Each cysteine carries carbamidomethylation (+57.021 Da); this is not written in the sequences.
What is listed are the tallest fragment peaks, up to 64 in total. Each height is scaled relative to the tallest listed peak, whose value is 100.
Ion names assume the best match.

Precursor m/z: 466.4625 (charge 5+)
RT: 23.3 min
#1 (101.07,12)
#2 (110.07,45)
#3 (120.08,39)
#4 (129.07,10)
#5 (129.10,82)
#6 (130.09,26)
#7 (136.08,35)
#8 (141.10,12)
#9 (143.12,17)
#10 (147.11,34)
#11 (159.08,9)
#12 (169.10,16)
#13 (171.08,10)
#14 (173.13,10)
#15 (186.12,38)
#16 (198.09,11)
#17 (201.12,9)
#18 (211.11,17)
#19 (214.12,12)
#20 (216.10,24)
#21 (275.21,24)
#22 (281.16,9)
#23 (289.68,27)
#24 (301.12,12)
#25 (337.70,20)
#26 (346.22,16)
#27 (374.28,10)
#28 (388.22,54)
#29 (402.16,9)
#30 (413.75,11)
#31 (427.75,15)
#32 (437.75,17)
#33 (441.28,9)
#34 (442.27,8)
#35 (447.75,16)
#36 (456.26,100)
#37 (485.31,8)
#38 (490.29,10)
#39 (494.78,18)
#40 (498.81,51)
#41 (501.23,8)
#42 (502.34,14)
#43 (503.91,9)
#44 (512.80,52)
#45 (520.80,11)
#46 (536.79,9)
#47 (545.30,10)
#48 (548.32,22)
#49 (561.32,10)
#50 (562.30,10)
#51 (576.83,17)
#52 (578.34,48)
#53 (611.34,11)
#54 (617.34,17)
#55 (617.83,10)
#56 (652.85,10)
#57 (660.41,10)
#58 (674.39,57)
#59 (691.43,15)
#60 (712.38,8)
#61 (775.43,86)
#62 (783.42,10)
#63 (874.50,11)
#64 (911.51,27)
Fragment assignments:
* 456.26 = b9^2
* 775.43 = y7
* 129.10 = y1-18
* 674.39 = y6
* 388.22 = y7^2
* 512.80 = b10^2
* 578.34 = b6
* 110.07 = imm(H)
* 186.12 = int NV-28
* 136.08 = imm(Y)
* 147.11 = y1
* 289.68 = b6^2
* 911.51 = b9
* 130.09 = y1-17
* 275.21 = y2
* 216.10 = int TN
* 548.32 = b11^2
* 337.70 = y6^2
* 494.78 = y9^2
* 437.75 = y8^2
* 576.83 = b12^2
* 447.75 = b9-17^2
* 346.22 = b7^2
* 427.75 = b8^2
* 691.43 = b7
* 502.34 = y4
* 101.07 = imm(Q)
* 214.12 = int NV
* 301.12 = int GDQ
* 198.09 = int TN-18
* 611.34 = b13-18^2
* 874.50 = y8
* 545.30 = y10^2
* 561.32 = b6-17
* 374.28 = y3
* 129.07 = int AG
* 173.13 = int VT-28
* 441.28 = b5
* 159.08 = int TG
* 402.16 = int TGDQ
* 281.16 = b6-17^2
* 536.79 = y10-17^2
* 201.12 = int VT
* 485.31 = y4-17
Rank 1: KAGIAHLYGIAGSTNVTGDQVKK (confidence 99%)
Modifications: none
Elemental formula: C102H170N30O32
Share of listed intensity explained: 79%
Bond coverage: 17 of 22
Source protein: Fructose-1,6-bisphosphatase 1 (FBP1, P09467)
Organism: Homo sapiens

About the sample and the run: Sample from Homo sapiens. Conditions of this sample: material: macrophage secretome; strain: primary macrophages; method: LC-MS/MS, Q Exactive. Digestion enzyme: trypsin. The method of fragmentation was HCD.